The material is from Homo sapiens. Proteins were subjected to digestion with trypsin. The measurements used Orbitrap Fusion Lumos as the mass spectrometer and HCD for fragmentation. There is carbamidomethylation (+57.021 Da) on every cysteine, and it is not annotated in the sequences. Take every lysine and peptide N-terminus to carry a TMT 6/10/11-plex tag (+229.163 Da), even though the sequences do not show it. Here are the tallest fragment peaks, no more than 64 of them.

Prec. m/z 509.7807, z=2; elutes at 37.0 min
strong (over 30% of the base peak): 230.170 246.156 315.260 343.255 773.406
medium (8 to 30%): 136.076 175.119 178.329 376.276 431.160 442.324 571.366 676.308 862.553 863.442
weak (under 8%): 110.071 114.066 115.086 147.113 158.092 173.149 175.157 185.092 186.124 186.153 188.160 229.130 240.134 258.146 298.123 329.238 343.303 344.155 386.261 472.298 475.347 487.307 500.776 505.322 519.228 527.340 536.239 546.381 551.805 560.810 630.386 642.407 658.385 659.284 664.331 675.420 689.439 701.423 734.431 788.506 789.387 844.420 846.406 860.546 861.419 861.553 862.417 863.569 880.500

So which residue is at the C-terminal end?
It is arginine (R).

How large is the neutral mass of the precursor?
From (m/z − 1.00728) × 2 we get 1017.547 Da.

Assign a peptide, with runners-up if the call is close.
{"LPSMDAR": 0.98}

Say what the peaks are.
158.092 → y1-NH3
175.119 → y1
185.092 → int PS
229.130 → y2-NH3
230.170 → cleaved tag
246.156 → y2
315.260 → a1
343.255 → b1
344.155 → y3-NH3
431.160 → int PSMD
500.776 → parent-H2O(2+)
527.340 → b3
630.386 → a4
658.385 → b4
659.284 → y6-NH3
676.308 → y6
773.406 → b5

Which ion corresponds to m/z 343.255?
m/z 343.255: b1, the first residue (L), charge 1+.